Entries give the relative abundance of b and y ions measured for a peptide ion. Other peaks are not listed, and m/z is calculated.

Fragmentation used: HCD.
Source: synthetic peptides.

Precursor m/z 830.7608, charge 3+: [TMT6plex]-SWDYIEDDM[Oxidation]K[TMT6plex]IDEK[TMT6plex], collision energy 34
    (317.202, 33) b1+
    (376.276, 33) y1+
    (503.282, 7) b2+
    (505.318, 87) y2+
    (545.847, 20) y5++
    (618.308, 100) b3+
    (619.365, 33) y6++
    (620.345, 33) y3+
    (676.878, 20) y7++
    (733.429, 20) y4+
    (781.372, 27) b4+
    (894.456, 20) b5+
    (936.987, 7) y11++
    (993.482, 7) b12++
    (1023.498, 13) b6+
    (1138.525, 20) b7+
    (1253.552, 27) b8+

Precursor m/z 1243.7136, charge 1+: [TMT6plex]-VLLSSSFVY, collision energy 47
    (329.239, 100) b1+
    (442.323, 48) b2+
    (555.407, 14) b3+
    (642.439, 8) b4+
    (729.471, 2) b5+

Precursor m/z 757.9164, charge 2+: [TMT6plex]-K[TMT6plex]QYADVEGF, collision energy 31
    (166.086, 4) y1+
    (223.108, 2) y2+
    (475.297, 5) b4++
    (532.811, 100) b5++
    (582.345, 17) b6++
    (587.428, 4) b1+
    (646.866, 35) b7++
    (675.377, 11) b8++
    (715.487, 2) b2+
    (878.550, 2) b3+
    (949.587, 2) b4+
    (1064.614, 10) b5+
    (1163.682, 3) b6+
    (1292.725, 1) b7+

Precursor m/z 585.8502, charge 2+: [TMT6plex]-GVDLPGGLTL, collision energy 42
    (132.102, 7) y1+
    (233.150, 20) y2+
    (287.192, 4) b1+
    (386.260, 7) b2+
    (501.287, 100) b3+
    (614.371, 56) b4+
    (711.424, 2) b5+
    (768.445, 10) b6+
    (825.467, 32) b7+
    (938.551, 2) b8+

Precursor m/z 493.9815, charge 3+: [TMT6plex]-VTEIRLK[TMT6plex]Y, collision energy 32
    (182.081, 7) y1+
    (329.239, 5) b1+
    (414.761, 6) b5++
    (430.286, 6) b2+
    (461.308, 100) y5++
    (539.339, 12) y2+
    (559.329, 62) b3+
    (576.353, 7) y7++
    (649.932, 4) b7++
    (652.423, 12) y3+
    (672.413, 4) b4+
    (1151.699, 2) y7+

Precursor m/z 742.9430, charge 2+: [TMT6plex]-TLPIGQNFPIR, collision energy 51
    (175.119, 53) y1+
    (288.203, 3) y2+
    (331.218, 100) b1+
    (385.256, 17) y3+
    (444.302, 91) b2+
    (532.324, 7) y4+
    (541.355, 8) b3+
    (646.367, 2) y5+
    (654.439, 13) b4+
    (711.460, 10) b5+
    (831.447, 3) y7+
    (839.519, 4) b6+
    (944.531, 2) y8+
    (953.562, 2) b7+
    (1041.584, 3) y9+

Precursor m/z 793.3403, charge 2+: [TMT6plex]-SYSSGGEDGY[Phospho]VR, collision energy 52
    (175.119, 100) y1+
    (274.187, 12) y2+
    (317.202, 59) b1+
    (480.266, 21) b2+
    (517.217, 3) y3+
    (567.298, 16) b3+
    (574.238, 38) y4+
    (654.330, 9) b4+
    (689.265, 3) y5+
    (711.351, 8) b5+
    (768.373, 10) b6+
    (897.415, 3) b7+
    (932.351, 1) y8+
    (1012.442, 4) b8+
    (1069.464, 2) b9+